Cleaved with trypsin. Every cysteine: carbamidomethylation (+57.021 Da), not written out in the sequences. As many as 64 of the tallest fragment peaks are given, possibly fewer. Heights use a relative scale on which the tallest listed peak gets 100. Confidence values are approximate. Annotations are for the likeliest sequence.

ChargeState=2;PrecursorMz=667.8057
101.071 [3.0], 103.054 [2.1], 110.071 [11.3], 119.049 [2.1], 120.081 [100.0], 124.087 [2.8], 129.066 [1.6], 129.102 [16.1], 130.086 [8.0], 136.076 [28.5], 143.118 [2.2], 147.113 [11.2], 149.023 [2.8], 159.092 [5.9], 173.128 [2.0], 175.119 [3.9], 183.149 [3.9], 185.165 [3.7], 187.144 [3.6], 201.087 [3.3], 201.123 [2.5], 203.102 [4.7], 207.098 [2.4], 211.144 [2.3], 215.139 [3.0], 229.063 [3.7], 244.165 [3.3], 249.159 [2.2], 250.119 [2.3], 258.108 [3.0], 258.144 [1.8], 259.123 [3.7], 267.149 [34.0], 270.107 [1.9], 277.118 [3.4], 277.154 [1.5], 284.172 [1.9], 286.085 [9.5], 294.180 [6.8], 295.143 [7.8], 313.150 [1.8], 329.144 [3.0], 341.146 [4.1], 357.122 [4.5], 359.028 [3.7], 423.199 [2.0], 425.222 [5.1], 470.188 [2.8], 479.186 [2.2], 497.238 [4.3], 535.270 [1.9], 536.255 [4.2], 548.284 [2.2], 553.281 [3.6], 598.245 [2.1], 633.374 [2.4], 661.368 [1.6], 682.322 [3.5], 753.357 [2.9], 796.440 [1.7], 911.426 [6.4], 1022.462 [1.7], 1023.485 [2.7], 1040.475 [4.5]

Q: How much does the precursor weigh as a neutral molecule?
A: Applying (m/z − 1.00728) × 2 yields 1333.597 Da.

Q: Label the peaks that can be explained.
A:
101.071 → imm. Q
120.081 → imm. F
129.102 → y1-H2O
130.086 → y1-NH3
147.113 → y1
201.087 → internal-AE
258.108 → internal-EQ
267.149 → a2
277.118 → internal-FE
277.154 → y2-NH3
294.180 → y2
295.143 → b2
329.144 → internal-AEQ
425.222 → y3
535.270 → y4-H2O
536.255 → y4-NH3
553.281 → y4
682.322 → y5
753.357 → y6
911.426 → y8
1022.462 → y9-H2O
1040.475 → y9

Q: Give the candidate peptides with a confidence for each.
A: FFEGTAEQMFK, confident